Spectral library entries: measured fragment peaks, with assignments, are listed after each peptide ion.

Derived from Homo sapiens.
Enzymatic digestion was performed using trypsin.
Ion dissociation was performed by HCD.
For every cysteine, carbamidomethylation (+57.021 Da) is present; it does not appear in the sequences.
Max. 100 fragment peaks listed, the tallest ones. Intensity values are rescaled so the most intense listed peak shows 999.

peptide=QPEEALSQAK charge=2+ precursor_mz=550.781
101.0712 203 a1
101.1077 51 imm K
102.0551 395 imm E
104.0533 28
110.0714 333
112.0873 51
120.0812 49
127.0868 27
129.0664 66
129.1022 715 y1-18
130.0505 27
130.0862 372 y1-17
136.0756 211
141.1022 26
143.1186 46
145.0973 62
147.1010 27
147.1125 671 y1
148.0608 59
158.0929 60
171.1135 48
173.0927 26
173.1289 62
175.1187 393
180.1139 67
181.0968 316
186.0878 47
186.1242 25
187.1085 47
199.0723 49
199.1073 46
200.1409 61 y2-18
201.1234 83 y2-17
204.1355 43
205.0646 55
208.1076 225 b2-18
209.0916 418 b2-17
213.0862 87
215.1403 51
216.0977 89 internal SQ
218.1495 333 y2
221.0916 230
231.0974 50 internal EE-28
235.1058 138
241.0810 209 internal EE-18
242.1514 58
242.1875 59
246.1812 148
247.1106 53
251.1019 301
257.1627 49
258.1461 71
259.0915 221 internal EE
260.1962 282
277.1557 26
287.1345 45 internal SQA
288.2042 59
292.1284 838
306.1442 372
308.1995 54
310.1416 58
312.1187 96 internal EEA-18
317.2174 88
328.2006 55
329.1812 128 y3-17
330.1286 123 internal EEA
331.2334 83
336.1907 91
338.1341 212 b3-17
346.2072 84 y3
364.1885 26
377.2187 271
388.2547 148
398.2061 25
405.2134 153
421.2115 55
433.2394 510 y4
439.1822 26
451.1841 53
467.1756 130 b4-17
518.2662 26
519.7621 46
528.3062 51
533.2723 121
537.2274 105 b5-18
538.2135 85 b5-17
541.7766 999 precursor-18^2+
546.3245 252 y5
617.3610 353 y6
650.3121 101 b6-18
719.3462 53
737.3418 86 b7-18
746.4028 114 y7
767.4145 27
839.4260 75
847.3911 51
857.4320 96 y8-18
865.3995 147 b8-18
875.4460 184 y8
936.4426 67 b9-18
Match probability: 99%